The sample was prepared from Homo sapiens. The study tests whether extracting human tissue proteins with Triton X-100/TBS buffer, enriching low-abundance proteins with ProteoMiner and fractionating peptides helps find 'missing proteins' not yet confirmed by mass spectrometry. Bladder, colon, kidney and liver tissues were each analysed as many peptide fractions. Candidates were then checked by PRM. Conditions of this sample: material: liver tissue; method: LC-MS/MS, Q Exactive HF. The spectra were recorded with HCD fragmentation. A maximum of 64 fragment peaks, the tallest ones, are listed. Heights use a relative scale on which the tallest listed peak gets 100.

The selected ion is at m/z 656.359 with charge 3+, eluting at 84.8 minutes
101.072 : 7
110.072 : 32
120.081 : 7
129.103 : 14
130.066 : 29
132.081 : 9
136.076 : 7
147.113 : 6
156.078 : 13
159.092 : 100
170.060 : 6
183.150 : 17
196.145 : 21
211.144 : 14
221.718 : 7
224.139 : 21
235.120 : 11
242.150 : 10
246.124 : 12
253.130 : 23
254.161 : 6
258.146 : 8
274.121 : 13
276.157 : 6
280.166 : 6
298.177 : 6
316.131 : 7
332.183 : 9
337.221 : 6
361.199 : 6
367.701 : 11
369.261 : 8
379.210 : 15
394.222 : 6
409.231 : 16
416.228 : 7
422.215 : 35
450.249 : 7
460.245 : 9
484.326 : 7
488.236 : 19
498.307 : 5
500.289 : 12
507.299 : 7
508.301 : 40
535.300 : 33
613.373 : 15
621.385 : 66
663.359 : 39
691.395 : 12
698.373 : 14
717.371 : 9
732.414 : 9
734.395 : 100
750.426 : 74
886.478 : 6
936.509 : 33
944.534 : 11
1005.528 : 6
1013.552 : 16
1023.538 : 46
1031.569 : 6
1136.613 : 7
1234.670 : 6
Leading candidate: [Carbamyl]-LQHIQAPLSWELVRPH - 0.99
Modifications: carbamylation on the N-terminus
Molecular formula: C90H139N27O23
From protein: Thiol S-methyltransferase TMT1A (TMT1A, Q9H8H3)
Measured neutral mass: 1966.055 Da
Ion assignments: 101.072 = immonium Q, 110.072 = immonium H, 129.103 = a1, 156.078 = y1, 159.092 = immonium W, 183.150 = int. PL-CO, 211.144 = int. PL, 235.120 = y2-H2O, 242.150 = int. IQ, 246.124 = int. SW-CO, 253.130 = y2, 254.161 = int. RP, 274.121 = int. SW, 280.166 = int. PLS-H2O, 298.177 = int. PLS, 316.131 = int. WE, 332.183 = b5++, 367.701 = b6++, 369.261 = int. LVR, 379.210 = int. QHI, 394.222 = a3, 409.231 = y3, 416.228 = b7++, 422.215 = b3, 450.249 = int. HIQA, 460.245 = y7-NH3++, 498.307 = int. ELVR, 508.301 = y4, 535.300 = b4, 621.385 = y5, 663.359 = b5, 717.371 = b6-NH3, 732.414 = y6-H2O, 734.395 = b6, 750.426 = y6, 936.509 = y7, 944.534 = b8, 1005.528 = y8-H2O, 1013.552 = b9-H2O, 1023.538 = y8, 1031.569 = b9, 1136.613 = y9